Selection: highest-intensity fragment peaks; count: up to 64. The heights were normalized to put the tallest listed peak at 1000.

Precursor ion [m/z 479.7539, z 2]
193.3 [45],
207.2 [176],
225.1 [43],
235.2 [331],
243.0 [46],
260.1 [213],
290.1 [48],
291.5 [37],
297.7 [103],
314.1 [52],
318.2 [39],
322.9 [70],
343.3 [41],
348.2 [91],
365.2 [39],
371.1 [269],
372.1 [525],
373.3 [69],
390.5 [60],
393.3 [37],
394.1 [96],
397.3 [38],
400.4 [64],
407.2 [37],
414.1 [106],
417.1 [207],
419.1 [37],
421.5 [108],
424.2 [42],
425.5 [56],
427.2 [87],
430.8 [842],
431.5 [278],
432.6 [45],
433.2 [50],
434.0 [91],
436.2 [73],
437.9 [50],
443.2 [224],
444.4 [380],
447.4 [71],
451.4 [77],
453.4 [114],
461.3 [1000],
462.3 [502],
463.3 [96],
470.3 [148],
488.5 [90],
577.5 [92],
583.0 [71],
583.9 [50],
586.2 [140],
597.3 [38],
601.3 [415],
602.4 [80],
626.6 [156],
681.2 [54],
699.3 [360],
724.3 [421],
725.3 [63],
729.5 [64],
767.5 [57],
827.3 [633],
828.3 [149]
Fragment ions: y2 (260.1), y4 (444.4), y6 (724.3), b2 (235.2), b5 (586.2), b6 (699.3), b7 (827.3), y6-H3PO4 (626.6), b4-H3PO4 (417.1), b5-H3PO4 (488.5), b6-H3PO4 (601.3), b6-H2O (681.2), b7-H3PO4 (729.5), a2 (207.2), y4-NH3 or y7-H2O++ (427.2), precursor-H3PO4++ (430.8), b6-H3PO4 isotope (602.4), y6 isotope (725.3), b7 isotope (828.3)
Sequences that fit:
* SFS(ph)IALKL (0.90)
PTMs: phosphorylation on S3; Molecular formula: C42H72N9O14P; Calculated monoisotopic mass: 957.4936 Da; Mass error: -0.4 ppm; Matched intensity: 48%; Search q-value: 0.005; Measured neutral mass: 957.493 Da; Order taken from the database: S1-F2, S3-I4

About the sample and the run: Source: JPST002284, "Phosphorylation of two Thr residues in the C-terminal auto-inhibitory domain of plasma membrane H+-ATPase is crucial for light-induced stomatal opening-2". The sample was prepared from Arabidopsis thaliana. Phosphoproteome analysis of Arabidopsis guard cell protoplasts from wild type and phot1-5 phot2-1 mutant, kept under red light with or without a blue light pulse. The aim is to find which H+-ATPase sites are phosphorylated in response to blue light in a phototropin-dependent way. Experimental condition: material: guard cell protoplasts; extract: phosphopeptide enrichment (HAMMOC titania). Enzyme used for proteolysis: trypsin. Measured on LTQ Orbitrap. Low-resolution MS/MS; allow 0.5 m/z on fragment masses.